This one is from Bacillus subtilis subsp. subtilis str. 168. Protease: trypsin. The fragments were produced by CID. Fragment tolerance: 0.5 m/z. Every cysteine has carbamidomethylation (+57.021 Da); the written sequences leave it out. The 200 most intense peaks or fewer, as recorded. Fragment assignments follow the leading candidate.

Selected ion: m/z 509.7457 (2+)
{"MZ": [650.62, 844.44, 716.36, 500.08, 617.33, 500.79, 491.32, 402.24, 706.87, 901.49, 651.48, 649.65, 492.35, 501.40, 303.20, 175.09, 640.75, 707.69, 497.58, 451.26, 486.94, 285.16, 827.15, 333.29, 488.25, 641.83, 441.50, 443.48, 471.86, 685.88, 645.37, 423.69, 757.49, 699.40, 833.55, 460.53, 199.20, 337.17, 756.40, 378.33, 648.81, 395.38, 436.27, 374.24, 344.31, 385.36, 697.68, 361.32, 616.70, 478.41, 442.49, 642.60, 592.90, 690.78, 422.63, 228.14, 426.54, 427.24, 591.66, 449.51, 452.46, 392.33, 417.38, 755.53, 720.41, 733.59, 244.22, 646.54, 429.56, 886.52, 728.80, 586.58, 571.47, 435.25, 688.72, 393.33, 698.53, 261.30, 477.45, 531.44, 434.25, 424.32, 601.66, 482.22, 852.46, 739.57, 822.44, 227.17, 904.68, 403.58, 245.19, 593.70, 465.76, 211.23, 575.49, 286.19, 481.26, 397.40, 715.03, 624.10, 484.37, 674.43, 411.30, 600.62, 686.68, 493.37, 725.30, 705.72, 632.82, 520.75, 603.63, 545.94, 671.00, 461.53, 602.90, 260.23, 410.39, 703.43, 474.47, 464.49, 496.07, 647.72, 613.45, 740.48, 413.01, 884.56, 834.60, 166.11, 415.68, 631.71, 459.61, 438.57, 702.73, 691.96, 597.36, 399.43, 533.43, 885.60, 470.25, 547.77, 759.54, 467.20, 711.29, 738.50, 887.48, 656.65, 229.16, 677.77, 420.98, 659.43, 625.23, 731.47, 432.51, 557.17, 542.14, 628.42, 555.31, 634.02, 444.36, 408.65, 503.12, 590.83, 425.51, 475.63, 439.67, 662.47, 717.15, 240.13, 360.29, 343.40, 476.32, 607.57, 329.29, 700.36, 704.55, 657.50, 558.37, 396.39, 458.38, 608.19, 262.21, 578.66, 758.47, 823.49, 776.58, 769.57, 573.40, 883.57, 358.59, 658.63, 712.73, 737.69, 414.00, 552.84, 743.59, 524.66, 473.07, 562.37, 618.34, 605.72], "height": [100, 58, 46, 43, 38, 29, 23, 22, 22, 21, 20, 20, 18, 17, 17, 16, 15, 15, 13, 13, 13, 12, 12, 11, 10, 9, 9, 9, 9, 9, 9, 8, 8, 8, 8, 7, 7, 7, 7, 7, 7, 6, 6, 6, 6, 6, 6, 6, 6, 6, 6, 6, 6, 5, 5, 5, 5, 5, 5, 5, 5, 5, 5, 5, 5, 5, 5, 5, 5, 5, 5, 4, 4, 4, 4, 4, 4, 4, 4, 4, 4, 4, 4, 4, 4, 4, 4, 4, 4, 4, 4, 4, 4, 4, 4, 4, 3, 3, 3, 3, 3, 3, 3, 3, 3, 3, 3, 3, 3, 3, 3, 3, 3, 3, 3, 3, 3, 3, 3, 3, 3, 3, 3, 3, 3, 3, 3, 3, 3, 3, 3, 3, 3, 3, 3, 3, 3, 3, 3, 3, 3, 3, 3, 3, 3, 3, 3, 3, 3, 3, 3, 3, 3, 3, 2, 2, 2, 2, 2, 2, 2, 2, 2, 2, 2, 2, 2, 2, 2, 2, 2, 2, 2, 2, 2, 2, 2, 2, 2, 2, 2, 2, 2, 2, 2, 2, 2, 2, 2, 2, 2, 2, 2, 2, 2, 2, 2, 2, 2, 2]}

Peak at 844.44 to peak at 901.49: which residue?
Difference 57.05, in line with glycine (G) (residue mass 57.02).

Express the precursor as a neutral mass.
Using (m/z − 1.00728) × 2, the mass is 1017.477 Da.

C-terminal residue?
Valine, i.e. V.

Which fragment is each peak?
{"175.09": "y2 +GV", "303.20": "y3 +Q", "402.24": "y4 +V", "645.37": "y6 +NE", "374.24": "b3 +MIE", "488.25": "b4 +N", "617.33": "b5 +E", "716.36": "b6 +V", "844.44": "b7 +Q", "901.49": "b8 +G", "285.16": "y3-H2O", "227.17": "b2-H2O", "500.79": "precursor-H2O^2+", "618.34": "b5 isotope", "646.54": "y6 isotope"}

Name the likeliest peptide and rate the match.
MIENEVQGV - 0.99

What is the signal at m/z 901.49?
What appears at m/z 901.49 is b8, namely the first 8 residues (MIENEVQG), charge 1+.

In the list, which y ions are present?
y2, y3, y4 and y6.

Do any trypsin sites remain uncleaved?
No site was missed.

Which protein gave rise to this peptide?
Cell division protein FtsZ (ftsZ, P17865), residues 30 to 38.